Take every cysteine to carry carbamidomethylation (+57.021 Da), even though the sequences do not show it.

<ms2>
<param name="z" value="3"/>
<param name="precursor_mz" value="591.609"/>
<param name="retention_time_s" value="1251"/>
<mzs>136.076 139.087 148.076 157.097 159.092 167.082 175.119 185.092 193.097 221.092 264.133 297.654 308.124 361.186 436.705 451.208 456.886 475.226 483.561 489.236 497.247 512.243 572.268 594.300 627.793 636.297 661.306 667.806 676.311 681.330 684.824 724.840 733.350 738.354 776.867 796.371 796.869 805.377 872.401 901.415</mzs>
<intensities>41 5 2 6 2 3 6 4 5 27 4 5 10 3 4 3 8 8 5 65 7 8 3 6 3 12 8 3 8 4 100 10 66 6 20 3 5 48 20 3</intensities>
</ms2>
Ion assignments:
mz,ion
175.119,y1 +R
361.186,y3 +GE
475.226,y4 +N
661.306,y5 +W
872.401,y7 +PN
436.705,y7²⁺
572.268,y9²⁺ +RD
636.297,y10²⁺ +Q
684.824,y11²⁺ +P
733.350,y12²⁺ +P
489.236,y12³⁺
776.867,y13²⁺ +S
805.377,y14²⁺ +G
221.092,b2 +YG
308.124,b3 +S
901.415,b8
451.208,b8²⁺
676.311,y11-NH3²⁺
724.840,y12-NH3²⁺
796.371,y14-H2O²⁺
796.869,y14-NH3²⁺
193.097,a2
157.097,SP-CO internal
167.082,SP-H2O internal
185.092,SP internal
497.247,PQRD internal
594.300,PPQRD internal
136.076,immonium Y
159.092,immonium W
Rank 1: YGSPPQRDPNWNGER [99%]
Modifications: none; Chemical formula: C76H109N25O25; Explained intensity: 91%; Backbone bonds with an ion: 11 of 14; Neutral mass: 1771.805 Da; Order not fixed by the main ion series: R7-D8, P9-N10, G13-E14

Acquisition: Conditions of this sample: run type: standard. Fragmentation used: HCD. Sample: chemically synthesised peptides.